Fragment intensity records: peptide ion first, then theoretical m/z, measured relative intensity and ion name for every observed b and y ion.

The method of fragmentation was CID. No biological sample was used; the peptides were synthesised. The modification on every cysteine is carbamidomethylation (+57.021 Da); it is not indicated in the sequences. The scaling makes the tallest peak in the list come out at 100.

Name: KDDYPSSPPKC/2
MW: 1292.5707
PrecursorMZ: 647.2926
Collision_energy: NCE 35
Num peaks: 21
244.129 11 b_2
307.143 5 y_2
359.156 19 b_3
404.196 13 y_3
445.698 1 b_8^2
494.225 5 b_9^2
501.249 100 y_4
522.219 33 b_4
558.272 6 b_10^2
588.281 14 y_5
619.272 4 b_5
675.313 7 y_6
706.304 9 b_6
772.366 94 y_7
793.336 80 b_7
890.389 16 b_8
935.429 44 y_8
987.442 4 b_9
1050.456 15 y_9
1115.537 38 b_10
1165.483 31 y_10

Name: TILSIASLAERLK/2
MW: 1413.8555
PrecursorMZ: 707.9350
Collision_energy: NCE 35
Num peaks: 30
215.139 9 b_2
260.197 13 y_2
328.223 16 b_3
365.235 4 y_6^2
415.255 16 b_4
416.298 20 y_3
444.269 20 y_8^2
500.811 11 y_9^2
528.339 9 b_5
544.327 33 y_10^2
545.341 27 y_4
578.340 33 b_11^2
599.376 20 b_6
600.869 40 y_11^2
616.378 60 y_5
634.882 40 b_12^2
657.411 27 y_12^2
686.408 100 b_7
729.462 27 y_6
799.492 9 b_8
816.494 64 y_7
870.529 18 b_9
887.531 84 y_8
999.572 7 b_10
1000.615 20 y_9
1087.647 27 y_10
1155.673 20 b_11
1200.731 16 y_11
1268.757 24 b_12
1313.815 2 y_12

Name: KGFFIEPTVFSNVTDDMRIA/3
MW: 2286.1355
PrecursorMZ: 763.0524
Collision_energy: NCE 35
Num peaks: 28
359.240 4 y_3
490.281 3 y_4
510.282 1 b_9^2
561.266 2 y_10^2
583.816 3 b_10^2
593.345 3 b_5
605.308 4 y_5
627.332 7 b_11^2
634.801 2 y_11^2
684.335 8 y_12^2
720.334 12 y_6
722.387 4 b_6
733.888 100 b_13^2
734.859 23 y_13^2
783.385 1 y_14^2
784.411 10 b_14^2
821.382 31 y_7
841.925 5 b_15^2
899.438 5 b_16^2
904.448 1 y_16^2
920.488 4 b_8
964.959 12 b_17^2
1019.556 7 b_9
1034.494 5 y_9
1043.009 64 b_18^2
1099.551 5 b_19^2
1121.526 1 y_10
1166.625 2 b_10

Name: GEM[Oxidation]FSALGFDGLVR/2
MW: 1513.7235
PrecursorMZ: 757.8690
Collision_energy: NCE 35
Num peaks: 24
274.187 5 y_2
334.107 7 b_3
382.208 1 y_7^2
387.271 3 y_3
444.293 28 y_4
474.269 3 y_9^2
481.175 5 b_4
559.320 31 y_5
568.207 8 b_5
639.244 22 b_6
664.837 15 y_12^2
706.388 37 y_6
729.358 4 y_13^2
763.410 100 y_7
809.350 17 b_8
876.494 68 y_8
947.531 32 y_9
956.418 16 b_9
1034.563 25 y_10
1071.445 8 b_10
1128.467 3 b_11
1181.631 14 y_11
1241.551 7 b_12
1340.619 10 b_13

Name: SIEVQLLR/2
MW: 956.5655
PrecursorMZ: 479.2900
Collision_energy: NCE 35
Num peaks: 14
175.119 8 y_1
201.123 27 b_2
288.203 16 y_2
330.166 15 b_3
379.232 10 y_6^2
401.287 15 y_3
429.234 13 b_4
435.774 3 y_7^2
529.346 25 y_4
557.293 5 b_5
628.414 29 y_5
670.377 10 b_6
757.457 100 y_6
783.461 8 b_7

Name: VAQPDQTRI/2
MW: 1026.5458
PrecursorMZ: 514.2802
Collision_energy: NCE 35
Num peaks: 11
171.113 6 b_2
288.203 3 y_2
299.171 28 b_3
365.198 2 y_6^2
389.251 3 y_3
429.227 34 y_7^2
448.733 14 b_8^2
464.746 4 y_8^2
632.336 1 y_5
729.389 100 y_6
857.448 5 y_7

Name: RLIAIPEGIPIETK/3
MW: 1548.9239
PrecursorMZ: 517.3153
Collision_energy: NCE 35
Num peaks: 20
227.660 3 b_4^2
284.202 2 b_5^2
294.174 14 y_5^2
332.729 2 b_6^2
397.250 3 b_7^2
425.761 9 b_8^2
454.314 4 b_4
482.303 45 b_9^2
490.287 1 y_4
492.274 100 y_9^2
567.398 50 b_5
587.340 40 y_5
697.419 2 y_13^2
700.424 2 y_6
757.445 7 y_7
793.493 1 b_7
850.515 11 b_8
886.488 2 y_8
963.599 4 b_9
983.541 3 y_9